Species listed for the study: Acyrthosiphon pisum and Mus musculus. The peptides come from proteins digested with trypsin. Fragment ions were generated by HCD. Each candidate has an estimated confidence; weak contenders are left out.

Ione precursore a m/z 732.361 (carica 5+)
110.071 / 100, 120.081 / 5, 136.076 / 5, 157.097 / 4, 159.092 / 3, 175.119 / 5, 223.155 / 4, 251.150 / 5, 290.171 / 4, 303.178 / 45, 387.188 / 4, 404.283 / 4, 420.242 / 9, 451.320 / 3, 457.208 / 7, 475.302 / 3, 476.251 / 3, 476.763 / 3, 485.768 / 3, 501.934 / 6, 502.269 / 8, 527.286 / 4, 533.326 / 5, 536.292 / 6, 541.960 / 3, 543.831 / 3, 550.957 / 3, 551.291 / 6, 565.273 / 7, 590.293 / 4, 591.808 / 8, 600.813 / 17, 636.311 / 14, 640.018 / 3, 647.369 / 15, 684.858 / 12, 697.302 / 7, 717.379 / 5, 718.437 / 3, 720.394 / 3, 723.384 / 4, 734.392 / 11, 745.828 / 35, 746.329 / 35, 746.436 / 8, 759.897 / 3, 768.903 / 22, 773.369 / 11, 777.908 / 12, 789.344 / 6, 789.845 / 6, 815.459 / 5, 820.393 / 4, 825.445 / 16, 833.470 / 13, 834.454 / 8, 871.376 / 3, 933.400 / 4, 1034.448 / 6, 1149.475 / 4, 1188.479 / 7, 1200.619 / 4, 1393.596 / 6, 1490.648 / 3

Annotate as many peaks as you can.
m/z 175.119: y1 +R
m/z 303.178: y2 +Q
m/z 565.273: y4 +FD
m/z 636.311: y5 +A
m/z 773.369: y6 +H
m/z 387.188: y6^2
m/z 933.400: y7 +C(cam)
m/z 1034.448: y8 +T
m/z 1149.475: y9 +D
m/z 1393.596: y11 +PF
m/z 697.302: y11^2
m/z 1490.648: y12 +P
m/z 745.828: y12^2
m/z 789.344: y13^2 +S
m/z 404.283: b1 +(tmtpro)-V
m/z 533.326: b2 +E
m/z 647.369: b3 +N
m/z 746.436: b4 +V
m/z 833.470: b5 +S
m/z 485.768: b6^2 +H
m/z 536.292: b7^2 +T
m/z 1200.619: b8 +E
m/z 600.813: b8^2
m/z 684.858: b10^2 +PA
m/z 734.392: b11^2 +V
m/z 777.908: b12^2 +S
m/z 834.454: b13^2 +L
m/z 640.018: b15^3 +HL
m/z 723.384: b17^3 +YS
m/z 815.459: b5-18
m/z 476.763: b6-18^2
m/z 527.286: b7-18^2
m/z 591.808: b8-18^2
m/z 768.903: b12-18^2
m/z 825.445: b13-18^2
m/z 223.155: internal LH-28
m/z 251.150: internal LH
m/z 457.208: internal PPFD
m/z 110.071: imm. H
m/z 120.081: imm. F
m/z 136.076: imm. Y
m/z 746.329: y12^2 isotope
m/z 789.845: y13^2 isotope

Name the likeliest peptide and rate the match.
(tmtpro)-VENVSHTEPAVSLHLYSPPFDTC(cam)HAFDQR
Match probability: 0.99
Could also be: none in contention

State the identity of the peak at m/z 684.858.
The ion b10^2 accounts for m/z 684.858: the first 10 residues (VENVSHTEPA), charge 2+.

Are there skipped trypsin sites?
Zero.

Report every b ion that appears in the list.
b1, b2, b3, b4, b5, b6, b7, b8, b10, b11, b12, b13, b15 and b17.